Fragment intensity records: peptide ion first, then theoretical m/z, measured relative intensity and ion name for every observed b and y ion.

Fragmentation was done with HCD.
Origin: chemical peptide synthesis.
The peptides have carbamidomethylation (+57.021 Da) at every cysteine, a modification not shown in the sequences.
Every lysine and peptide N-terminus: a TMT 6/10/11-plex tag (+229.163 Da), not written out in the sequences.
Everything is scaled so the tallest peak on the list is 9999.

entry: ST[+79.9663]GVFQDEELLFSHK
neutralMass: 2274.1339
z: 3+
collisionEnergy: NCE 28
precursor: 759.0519
msms:
  257.171: 2600  # y2^2
  300.687: 2600  # y3^2
  317.202: 300  # b1
  374.221: 4399  # y4^2
  376.276: 4799  # y1
  430.763: 1800  # y5^2
  487.305: 2099  # y6^2
  498.216: 2500  # b2
  513.335: 5497  # y2
  551.827: 800  # y7^2
  600.367: 7997  # y3
  616.348: 1500  # y8^2
  654.306: 4199  # b4
  747.435: 9999  # y4
  801.375: 2300  # b5
  811.425: 1500  # y11^2
  860.519: 3000  # y5
  889.470: 4699  # y13^2
  929.433: 2199  # b6
  950.440: 300  # b14^2
  973.603: 900  # y6
  1044.460: 1400  # b7
  1102.646: 400  # y7
  1173.503: 600  # b8
  1302.545: 2800  # b9
  1415.629: 1200  # b10
  1528.713: 700  # b11

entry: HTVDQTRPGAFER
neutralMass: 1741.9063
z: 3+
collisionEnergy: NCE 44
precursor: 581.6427
msms:
  175.119: 9999  # y1
  184.118: 600  # b1^2
  226.119: 1999  # y3^2
  234.642: 700  # b2^2
  284.176: 200  # b3^2
  304.162: 500  # y2
  338.674: 1200  # y6^2
  341.690: 1300  # b4^2
  367.229: 3501  # b1
  405.719: 400  # b5^2
  416.725: 300  # y7^2
  451.230: 400  # y3
  456.243: 200  # b6^2
  467.249: 300  # y8^2
  468.277: 2300  # b2
  522.267: 1400  # y4
  531.278: 4699  # y9^2
  534.293: 600  # b7^2
  567.345: 1000  # b3
  579.289: 1500  # y5
  588.791: 300  # y10^2
  611.331: 500  # b9^2
  638.326: 700  # y11^2
  646.849: 800  # b10^2
  676.341: 7099  # y6
  682.372: 3501  # b4
  688.849: 1200  # y12^2
  720.383: 300  # b11^2
  784.905: 600  # b12^2
  810.431: 500  # b5
  911.478: 200  # b6
  1061.549: 100  # y9
  1176.576: 100  # y10

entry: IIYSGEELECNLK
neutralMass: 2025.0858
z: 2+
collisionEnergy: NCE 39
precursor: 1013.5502
msms:
  343.254: 9999  # b1
  376.276: 4599  # y1
  456.338: 5898  # b2
  489.360: 1899  # y2
  603.403: 1400  # y3
  619.402: 2300  # b3
  706.434: 1200  # b4
  763.433: 2600  # y4
  892.498: 2300  # b6
  1005.560: 1000  # y6
  1021.540: 1899  # b7
  1134.603: 1400  # y7
  1263.645: 900  # y8
  1320.667: 700  # y9
  1407.699: 600  # y10
  1423.698: 200  # b10
  1537.741: 200  # b11
  1570.762: 500  # y11
  1650.825: 100  # b12
  1683.846: 300  # y12

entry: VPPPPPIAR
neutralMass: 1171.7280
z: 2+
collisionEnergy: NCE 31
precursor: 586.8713
msms:
  175.119: 300  # y1
  277.176: 100  # y5^2
  325.703: 600  # y6^2
  329.239: 7402  # b1
  374.229: 900  # y7^2
  422.756: 2500  # y8^2
  426.291: 200  # b2
  553.346: 200  # y5
  650.398: 800  # y6
  747.451: 700  # y7
  844.504: 9999  # y8

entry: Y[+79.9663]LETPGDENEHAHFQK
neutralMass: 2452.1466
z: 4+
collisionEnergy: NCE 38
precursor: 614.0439
msms:
  376.276: 6298  # y1
  394.734: 2099  # y4^2
  430.253: 500  # y5^2
  473.200: 4399  # b1
  498.782: 3401  # y6^2
  504.334: 4299  # y2
  546.601: 5200  # y12^3
  563.304: 1600  # y7^2
  586.284: 7099  # b2
  620.325: 3000  # y8^2
  651.403: 5000  # y3
  684.847: 4499  # y9^2
  715.327: 9999  # b3
  742.360: 3200  # y10^2
  770.871: 7797  # y11^2
  816.374: 4299  # b4
  819.397: 4699  # y12^2
  859.499: 1800  # y5
  996.558: 800  # y6

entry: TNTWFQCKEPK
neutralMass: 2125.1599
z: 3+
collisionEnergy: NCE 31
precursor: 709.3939
msms:
  331.218: 1911  # b1
  376.276: 1911  # y1
  445.261: 1177  # b2
  473.328: 9999  # y2
  480.318: 1030  # y4^2
  546.308: 2059  # b3
  560.333: 1765  # y5^2
  602.371: 1617  # y3
  624.363: 2353  # y6^2
  697.897: 2500  # y7^2
  732.388: 2059  # b4
  762.905: 2500  # b8^2
  790.937: 2206  # y8^2
  827.427: 8822  # b9^2
  841.460: 1765  # y9^2
  875.953: 441  # b10^2
  879.456: 1765  # b5
  898.482: 3235  # y10^2
  1007.515: 1323  # b6
  1167.545: 588  # b7
  1247.718: 588  # y6
  1394.787: 441  # y7
  1653.846: 294  # b9

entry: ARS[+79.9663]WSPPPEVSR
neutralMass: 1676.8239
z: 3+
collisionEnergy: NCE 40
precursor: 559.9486
msms:
  175.119: 7201  # y1
  229.158: 4099  # b2^2
  262.151: 1500  # y2
  294.161: 600  # y5^2
  301.207: 1300  # b1
  312.657: 3300  # b3^2
  342.687: 2600  # y6^2
  361.219: 2700  # y3
  391.214: 4699  # y7^2
  449.213: 800  # b5^2
  457.308: 700  # b2
  490.262: 300  # y4
  587.315: 5898  # y5
  659.313: 400  # b9^2
  684.367: 6098  # y6
  781.420: 9999  # y7
  868.452: 1000  # y8
  1054.532: 900  # y9

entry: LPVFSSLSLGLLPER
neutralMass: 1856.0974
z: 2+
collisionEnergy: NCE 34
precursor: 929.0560
msms:
  175.119: 1000  # y1
  343.254: 9999  # b1
  401.214: 1000  # y3
  440.307: 300  # b2
  514.298: 400  # y4
  539.375: 800  # b3
  684.404: 500  # y6
  686.444: 400  # b4
  757.932: 200  # y14^2
  773.476: 300  # b5
  797.488: 300  # y7
  860.508: 200  # b6
  884.520: 600  # y8
  973.592: 300  # b7
  997.604: 300  # y9
  1060.624: 200  # b8
  1084.636: 400  # y10
  1171.668: 800  # y11
  1173.708: 100  # b9
  1230.729: 300  # b10
  1318.737: 1000  # y12
  1343.814: 400  # b11
  1417.805: 300  # y13
  1456.898: 300  # b12
  1514.858: 6498  # y14

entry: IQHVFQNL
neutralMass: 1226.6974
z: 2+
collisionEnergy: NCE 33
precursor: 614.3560
msms:
  132.102: 500  # y1
  246.145: 1625  # y2
  343.254: 1000  # b1
  354.224: 7626  # b4^2
  374.203: 1000  # y3
  427.758: 4624  # b5^2
  471.313: 3374  # b2
  491.787: 6498  # b6^2
  521.272: 500  # y4
  548.809: 3874  # b7^2
  608.372: 9999  # b3
  707.440: 7499  # b4
  854.509: 3625  # b5
  982.567: 875  # b6

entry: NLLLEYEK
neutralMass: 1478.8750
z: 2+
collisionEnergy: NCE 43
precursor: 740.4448
msms:
  344.213: 9999  # b1
  376.276: 3601  # y1
  457.297: 5898  # b2
  505.318: 1100  # y2
  570.381: 3501  # b3
  668.382: 1200  # y3
  683.465: 1200  # b4
  797.424: 700  # y4
  812.508: 1100  # b5
  910.508: 500  # y5
  975.571: 100  # b6
  1023.592: 200  # y6
  1136.676: 100  # y7

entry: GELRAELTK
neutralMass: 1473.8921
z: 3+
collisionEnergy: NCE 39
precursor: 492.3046
msms:
  239.165: 448  # y2^2
  287.192: 1045  # b1
  295.707: 149  # y3^2
  343.213: 4924  # b4^2
  376.276: 5522  # y1
  378.732: 597  # b5^2
  416.234: 8207  # b2
  443.253: 4328  # b6^2
  473.798: 448  # y6^2
  477.323: 9999  # y2
  499.795: 746  # b7^2
  529.318: 2387  # b3
  530.340: 9701  # y7^2
  550.319: 895  # b8^2
  590.407: 4179  # y3
  594.861: 149  # y8^2
  719.450: 1343  # y4
  790.487: 1791  # y5
  885.499: 298  # b6

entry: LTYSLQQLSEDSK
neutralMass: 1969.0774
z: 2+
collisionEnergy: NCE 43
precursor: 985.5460
msms:
  343.254: 6899  # b1
  376.276: 3000  # y1
  444.302: 6498  # b2
  463.308: 9999  # y2
  578.335: 2199  # y3
  607.365: 3899  # b3
  694.397: 6201  # b4
  707.377: 1500  # y4
  794.409: 3100  # y5
  807.481: 2099  # b5
  907.493: 2300  # y6
  935.540: 2500  # b6
  1063.599: 1999  # b7
  1176.683: 500  # b8

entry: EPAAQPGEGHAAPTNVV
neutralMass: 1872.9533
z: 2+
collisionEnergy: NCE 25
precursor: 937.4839
msms:
  359.213: 2700  # b1
  527.303: 400  # b3
  529.298: 6000  # y5
  598.340: 800  # b4
  600.335: 1999  # y6
  602.301: 1400  # b10^2
  637.820: 3100  # b11^2
  671.372: 400  # y7
  673.339: 8598  # b12^2
  721.865: 300  # b13^2
  726.398: 4199  # b5
  758.381: 500  # y16^2
  772.389: 1100  # b14^2
  808.431: 300  # y8
  829.410: 3999  # b15^2
  865.453: 1600  # y9
  878.944: 9999  # b16^2
  1009.515: 900  # b8
  1066.537: 400  # b9
  1148.569: 1899  # y12
  1203.596: 1200  # b10
  1274.633: 1899  # b11
  1345.670: 4199  # b12
  1515.755: 600  # y16

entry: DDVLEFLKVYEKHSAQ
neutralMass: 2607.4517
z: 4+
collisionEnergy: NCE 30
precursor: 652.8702
msms:
  147.076: 3999  # y1
  400.235: 1999  # y5^2
  442.204: 3999  # y4
  460.224: 1999  # b2
  559.292: 6000  # b3
  603.354: 1999  # y11^3
  672.377: 3999  # b4
  709.918: 6000  # b8^2
  723.092: 9999  # b12^3
  759.453: 3999  # b9^2
  768.778: 7997  # b13^3
  774.451: 1999  # y9^2
  797.789: 1999  # b14^3
  801.419: 3999  # b5
  821.468: 1999  # b15^3
  905.506: 3999  # b11^2
  928.505: 1999  # y6
  948.488: 1999  # b6
  969.048: 1999  # y12^2
  1091.568: 1999  # y7